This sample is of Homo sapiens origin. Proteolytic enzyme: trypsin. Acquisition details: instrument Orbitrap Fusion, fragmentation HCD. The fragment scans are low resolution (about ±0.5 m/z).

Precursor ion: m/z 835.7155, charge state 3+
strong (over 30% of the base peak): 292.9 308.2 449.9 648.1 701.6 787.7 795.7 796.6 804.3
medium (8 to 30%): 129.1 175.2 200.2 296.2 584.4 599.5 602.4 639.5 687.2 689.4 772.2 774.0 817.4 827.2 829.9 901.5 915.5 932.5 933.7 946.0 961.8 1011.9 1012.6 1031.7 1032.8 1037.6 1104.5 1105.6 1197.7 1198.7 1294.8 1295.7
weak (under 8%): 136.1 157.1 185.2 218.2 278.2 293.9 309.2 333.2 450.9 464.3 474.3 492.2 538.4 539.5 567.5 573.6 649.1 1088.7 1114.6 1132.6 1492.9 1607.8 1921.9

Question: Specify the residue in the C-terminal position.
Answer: Arginine, i.e. R.

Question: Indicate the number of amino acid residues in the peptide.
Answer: Length: 23 residues.

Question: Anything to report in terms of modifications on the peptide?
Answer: No reportable modification.

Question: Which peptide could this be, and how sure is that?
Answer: SSRLEEDDGDVAMSDAQDGPRVR (99%)

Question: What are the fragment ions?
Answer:
y5++	292.9
b15-H2O++ or b15-NH3++	795.7
y8++	449.9
y15++	787.7
y13++	701.6
b15++	804.3
precursor-H2O+++	829.9
y7	827.2
b7	817.4
b8-NH3	915.5
b10	1104.5
b18++	961.8
b8	932.5
y5	584.4
y19++	1031.7
b10 13C	1105.6
b11++	602.4
y1 or b2	175.2
y5-NH3	567.5
b5	573.6
b18	1921.9
b15	1607.8